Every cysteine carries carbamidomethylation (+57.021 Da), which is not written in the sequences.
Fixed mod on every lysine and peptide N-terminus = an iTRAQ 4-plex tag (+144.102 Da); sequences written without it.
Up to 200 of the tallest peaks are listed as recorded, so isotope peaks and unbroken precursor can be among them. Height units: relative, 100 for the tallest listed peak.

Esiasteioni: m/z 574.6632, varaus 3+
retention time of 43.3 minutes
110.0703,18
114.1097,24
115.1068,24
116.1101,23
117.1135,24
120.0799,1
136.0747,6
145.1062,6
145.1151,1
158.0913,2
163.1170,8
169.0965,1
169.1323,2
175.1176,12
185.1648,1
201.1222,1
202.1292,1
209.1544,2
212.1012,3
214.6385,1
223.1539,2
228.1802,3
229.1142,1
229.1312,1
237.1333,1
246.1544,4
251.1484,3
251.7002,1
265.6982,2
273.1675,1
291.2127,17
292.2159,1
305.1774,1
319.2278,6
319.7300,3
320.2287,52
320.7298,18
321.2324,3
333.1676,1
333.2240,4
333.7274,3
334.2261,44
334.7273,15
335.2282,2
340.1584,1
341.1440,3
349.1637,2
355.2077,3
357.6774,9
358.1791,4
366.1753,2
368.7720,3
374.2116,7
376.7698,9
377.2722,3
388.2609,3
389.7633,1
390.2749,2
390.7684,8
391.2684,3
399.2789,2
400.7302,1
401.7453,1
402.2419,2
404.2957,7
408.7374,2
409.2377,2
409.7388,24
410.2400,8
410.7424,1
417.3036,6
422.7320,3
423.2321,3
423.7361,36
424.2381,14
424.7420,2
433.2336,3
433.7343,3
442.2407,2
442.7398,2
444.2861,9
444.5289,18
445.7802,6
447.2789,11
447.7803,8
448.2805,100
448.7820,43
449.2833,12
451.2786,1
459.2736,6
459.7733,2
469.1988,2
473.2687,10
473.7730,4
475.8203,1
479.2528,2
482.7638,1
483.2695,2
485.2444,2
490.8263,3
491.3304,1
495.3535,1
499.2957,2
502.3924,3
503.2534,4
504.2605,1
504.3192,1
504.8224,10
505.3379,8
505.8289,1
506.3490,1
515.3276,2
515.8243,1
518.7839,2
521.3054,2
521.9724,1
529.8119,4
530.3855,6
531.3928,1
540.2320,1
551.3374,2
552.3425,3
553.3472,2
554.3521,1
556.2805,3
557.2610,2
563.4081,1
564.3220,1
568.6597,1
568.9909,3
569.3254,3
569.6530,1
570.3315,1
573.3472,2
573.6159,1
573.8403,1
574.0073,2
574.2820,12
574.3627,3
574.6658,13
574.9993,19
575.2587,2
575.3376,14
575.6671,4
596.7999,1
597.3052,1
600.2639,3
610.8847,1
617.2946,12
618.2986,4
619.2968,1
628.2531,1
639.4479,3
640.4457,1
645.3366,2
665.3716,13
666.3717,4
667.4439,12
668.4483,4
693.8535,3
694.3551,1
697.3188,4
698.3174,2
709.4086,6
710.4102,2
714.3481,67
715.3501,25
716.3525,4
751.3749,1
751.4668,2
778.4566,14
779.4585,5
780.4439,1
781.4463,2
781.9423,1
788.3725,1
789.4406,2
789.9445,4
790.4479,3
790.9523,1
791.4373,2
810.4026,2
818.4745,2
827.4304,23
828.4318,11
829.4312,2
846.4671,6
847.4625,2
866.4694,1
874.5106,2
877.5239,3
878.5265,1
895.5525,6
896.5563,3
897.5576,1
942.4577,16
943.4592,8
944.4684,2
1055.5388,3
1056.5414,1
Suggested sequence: KIHIDLPNEQAR (prob. 99%)
Modified residues: only the fixed ones; Precursor error: -8.7 ppm; Intensity explained: 58%; Cleavages seen: 11 of 11; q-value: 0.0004; Species: Homo sapiens; Order taken from the database: none
Matched peaks: b5++ at 448.2805, y6+ at 714.3481, b3++ at 334.2261, b5++ iso1 at 448.7820, y6+ iso1 at 715.3501, reporter at 115.1068, reporter at 114.1097, reporter at 117.1135, y7+ at 827.4304, reporter at 116.1101, precursor+++ iso1 at 574.9993, immonium H at 110.0703, y8+ at 942.4577, b3++ iso1 at 334.7273, precursor+++ iso2 at 575.3376, precursor+++ at 574.6658, y5+ at 617.2946, b5++ iso2 at 449.2833, y1+ at 175.1176, b3+ at 667.4439, y7+ iso1 at 828.4318, b6++ at 504.8224, y6++ at 357.6774, y8+ iso1 at 943.4592, b4++ at 390.7684, y3+ at 374.2116, b2+ at 530.3855, b5+ at 895.5525, b1+ at 417.3036, y6-NH3+ at 697.3188, y2+ at 246.1544, y6+ iso2 at 716.3525, precursor+++ iso3 at 575.6671, y6++ iso1 at 358.1791, y5+ iso1 at 618.2986, y4+ at 503.2534, b3+ iso1 at 668.4483, a3+ at 639.4479, b4++ iso1 at 391.2684, internal PN at 212.1012, precursor-NH3+++ iso1 at 569.3254, y9+ at 1055.5388, a2+ at 502.3924, b5+ iso1 at 896.5563, y5-NH3+ at 600.2639, internal PNE at 341.1440, precursor-NH3+++ at 568.9909, internal IH at 251.1484, y7+ iso2 at 829.4312, internal IH-CO at 223.1539, y6-NH3++ at 349.1637, internal HID at 366.1753, b1++ at 209.1544, b3++ iso2 at 335.2282, y1-NH3+ at 158.0913, y6-NH3+ iso1 at 698.3174, y8+ iso2 at 944.4684, internal PNEQ at 469.1988, y4-H2O+ at 485.2444, y7-NH3+ at 810.4026, b2++ at 265.6982, b2+ iso1 at 531.3928, a3+ iso1 at 640.4457, internal ID at 229.1142, y10++ at 596.7999, y5+ iso2 at 619.2968, y10++ iso1 at 597.3052, y4+ iso1 at 504.2605, internal ID-CO at 201.1222, precursor-H2O+++ at 568.6597, y9+ iso1 at 1056.5414, b5+ iso2 at 897.5576

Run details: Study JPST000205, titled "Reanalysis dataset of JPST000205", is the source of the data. The sample was obtained from Homo sapiens. Conditions of this sample: strain: HCT116; material: cells; health: colorectal cancer; itraq mix: metastatic clone (116, 117) vs non-metastatic parent clone (114, 115). The digesting enzyme was trypsin. Measurements were performed with LTQ Orbitrap Velos as the instrument.